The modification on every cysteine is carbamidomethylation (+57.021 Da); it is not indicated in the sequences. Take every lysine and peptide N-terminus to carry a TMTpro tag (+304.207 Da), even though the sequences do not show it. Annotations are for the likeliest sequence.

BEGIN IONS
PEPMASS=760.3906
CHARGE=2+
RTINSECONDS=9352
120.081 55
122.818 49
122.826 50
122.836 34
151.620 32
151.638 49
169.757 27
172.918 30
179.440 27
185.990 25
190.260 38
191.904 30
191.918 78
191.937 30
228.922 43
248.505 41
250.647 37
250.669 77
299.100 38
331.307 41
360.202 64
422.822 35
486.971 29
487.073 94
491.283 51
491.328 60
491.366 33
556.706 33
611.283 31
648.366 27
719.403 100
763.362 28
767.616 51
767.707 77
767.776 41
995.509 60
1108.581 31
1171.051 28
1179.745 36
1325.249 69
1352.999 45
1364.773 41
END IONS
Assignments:
| m/z | ion |
|---|---|
| 299.100 | y2 |
| 648.366 | b4 |
| 719.403 | b5 |
| 995.509 | b7 |
| 1108.581 | b8 |
| 120.081 | imm F |
First choice: ASGQAFELILS(ph) 0.99
Mods: phosphorylation on S11
Calculated mass: 1518.7656 Da
Error: +0.7 ppm
Backbone bonds with an ion: 5 of 10
Source protein: Stathmin (Stmn1, P54227)
Residues: 15-25
Measured neutral mass: 1518.767 Da

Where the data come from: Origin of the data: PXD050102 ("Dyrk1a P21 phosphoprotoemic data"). This one is from Mus musculus. Experimental condition: material: whole brain; time: postnatal day 21; extract: phosphopeptide immunoaffinity enrichment. The protease used was trypsin. Peptides were fragmented with HCD and the spectra were recorded on Orbitrap Fusion.